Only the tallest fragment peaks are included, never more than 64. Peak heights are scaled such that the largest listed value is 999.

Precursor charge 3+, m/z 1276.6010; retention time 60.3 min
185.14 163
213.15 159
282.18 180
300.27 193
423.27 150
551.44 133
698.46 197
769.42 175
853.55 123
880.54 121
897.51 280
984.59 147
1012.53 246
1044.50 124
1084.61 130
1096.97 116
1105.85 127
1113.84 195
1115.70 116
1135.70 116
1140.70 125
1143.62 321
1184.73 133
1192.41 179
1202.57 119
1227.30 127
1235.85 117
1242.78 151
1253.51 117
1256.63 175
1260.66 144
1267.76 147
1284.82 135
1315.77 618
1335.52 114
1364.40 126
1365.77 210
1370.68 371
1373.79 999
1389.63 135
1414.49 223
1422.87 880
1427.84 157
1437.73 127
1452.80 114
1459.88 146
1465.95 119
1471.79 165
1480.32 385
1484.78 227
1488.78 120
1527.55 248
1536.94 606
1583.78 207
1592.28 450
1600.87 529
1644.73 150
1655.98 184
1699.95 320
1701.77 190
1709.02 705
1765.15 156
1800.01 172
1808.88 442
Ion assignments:
423.27  y3 +YIK
551.44  y4 +Q
698.46  y5 +F
769.42  y6 +A
897.51  y7 +Q
1012.53  y8 +D
1143.62  y9 +M
1256.63  y10 +L
1370.68  y12 +GG
1484.78  y13 +N
1644.73  y14 +C[Carbamidomethyl]
1701.77  y15 +G
1113.84  y20++
1192.41  y21++ +R
1235.85  y22++ +S
1315.77  y23++ +C[Carbamidomethyl]
1422.87  y25++ +VD
1765.15  y31++
213.15  b2 +LV
300.27  b3 +S
984.59  b9
880.54  y7-NH3
1655.98  y29-H2O++
282.18  b3-H2O
853.55  b8-H2O
1583.78  b14-H2O
185.14  a2
Leading candidate: LVSLSEQNLVDC[Carbamidomethyl]SRPEGNQGC[Carbamidomethyl]NGGLMDQAFQYIK
Posterior probability: 0.99
Mods: carbamidomethylation on C12 and carbamidomethylation on C21; Calculated mass: 3826.7713 Da; Bonds covered: 19 of 33; Order not fixed by the main ion series: L1-V2, L4-L9, V10-D11, P15-Q19, Y32-K34

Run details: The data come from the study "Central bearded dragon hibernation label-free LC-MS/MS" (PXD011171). The material is from Pogona vitticeps. Digestion was done with trypsin. What were the spectra measured on? Orbitrap Fusion Lumos. Fragment masses are of low resolution, good to about 0.5 m/z.